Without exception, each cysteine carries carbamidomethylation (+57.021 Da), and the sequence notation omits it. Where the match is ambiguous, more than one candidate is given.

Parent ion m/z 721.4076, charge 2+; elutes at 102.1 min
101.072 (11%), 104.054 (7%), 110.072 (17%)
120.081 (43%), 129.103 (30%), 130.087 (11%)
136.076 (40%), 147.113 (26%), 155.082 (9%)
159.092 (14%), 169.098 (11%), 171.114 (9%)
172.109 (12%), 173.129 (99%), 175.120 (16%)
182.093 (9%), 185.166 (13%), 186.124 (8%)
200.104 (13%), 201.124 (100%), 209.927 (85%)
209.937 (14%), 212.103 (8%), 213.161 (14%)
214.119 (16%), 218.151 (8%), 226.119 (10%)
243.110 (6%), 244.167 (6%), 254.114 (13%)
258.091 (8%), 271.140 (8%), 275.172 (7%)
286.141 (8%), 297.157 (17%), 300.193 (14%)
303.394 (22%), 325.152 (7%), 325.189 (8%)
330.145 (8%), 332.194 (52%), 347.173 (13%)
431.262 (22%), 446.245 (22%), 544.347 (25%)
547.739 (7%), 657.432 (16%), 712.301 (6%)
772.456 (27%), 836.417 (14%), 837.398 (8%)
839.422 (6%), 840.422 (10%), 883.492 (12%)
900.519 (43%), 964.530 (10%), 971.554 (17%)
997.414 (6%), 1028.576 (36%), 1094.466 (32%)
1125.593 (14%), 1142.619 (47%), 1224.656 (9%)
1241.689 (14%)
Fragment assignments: 101.072 [imm(Q)], 129.103 [y1-H2O+], 130.087 [y1-NH3+], 147.113 [y1+], 172.109 [int(AQ-CO)], 173.129 [a2+], 185.166 [int(IV-CO)], 186.124 [int(VN-CO)], 200.104 [int(AQ)], 201.124 [b2+], 213.161 [int(IV)], 214.119 [int(VN)], 218.151 [y2+], 243.110 [int(NGA)], 271.140 [int(VNG)], 275.172 [y3+], 300.193 [b3+], 332.194 [y4+], 431.262 [y5+], 544.347 [y6+], 657.432 [y7+], 772.456 [y8+], 883.492 [y9-NH3+], 900.519 [y9+], 971.554 [y10+], 1028.576 [y11+], 1125.593 [y12-NH3+], 1142.619 [y12+], 1224.656 [b13+], 1241.689 [y13+]
ID: SIVNGAQDILVGGAK
Probability: 99%
Mods: none
Molecular formula: C62H108N18O21
Mass error: +4.9 ppm
Explained intensity: 58%
Cleavages seen: 13 of 14
From protein: HL08109p (Acaa, Q9VL70)
Location: 100-114
Taxon: Drosophila melanogaster
Specificity: one end was not made by the enzyme
Stretches of unproven order: S1-I2

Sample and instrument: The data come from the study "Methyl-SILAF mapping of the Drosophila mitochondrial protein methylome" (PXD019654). Species: Drosophila melanogaster. Proteins were digested with trypsin. Acquired with HCD fragmentation.